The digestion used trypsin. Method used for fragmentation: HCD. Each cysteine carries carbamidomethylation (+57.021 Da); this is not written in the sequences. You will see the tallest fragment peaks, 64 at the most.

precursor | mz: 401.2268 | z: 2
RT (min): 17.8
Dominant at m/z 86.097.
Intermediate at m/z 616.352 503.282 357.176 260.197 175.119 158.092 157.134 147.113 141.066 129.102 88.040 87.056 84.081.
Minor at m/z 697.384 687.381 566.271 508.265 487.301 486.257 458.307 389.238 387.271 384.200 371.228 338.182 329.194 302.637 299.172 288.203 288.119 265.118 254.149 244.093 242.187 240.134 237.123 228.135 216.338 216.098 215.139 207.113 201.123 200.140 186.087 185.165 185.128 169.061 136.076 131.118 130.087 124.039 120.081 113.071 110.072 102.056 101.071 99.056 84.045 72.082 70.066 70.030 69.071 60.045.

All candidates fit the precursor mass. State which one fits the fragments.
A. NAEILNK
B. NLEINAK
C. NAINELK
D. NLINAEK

Result: C, NAINELK.

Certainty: 99%
Ion assignments:
84.045 → imm(E-H2O)
84.081 → imm(K-NH3)
86.097 → imm(L/I)
87.056 → a(1)+
102.056 → imm(E)
129.102 → y(1)-H2O+
130.087 → y(1)-NH3+
147.113 → y(1)+
157.134 → AI-CO internal
158.092 → a(2)+
169.061 → b(2)-NH3+
185.128 → AI internal
186.087 → b(2)+
200.140 → IN-CO internal
216.098 → NE-CO internal
228.135 → IN internal
242.187 → y(2)-H2O+
244.093 → NE internal
260.197 → y(2)+
299.172 → b(3)+
357.176 → INE internal
371.228 → y(3)-H2O+
389.238 → y(3)+
486.257 → y(4)-NH3+
503.282 → y(4)+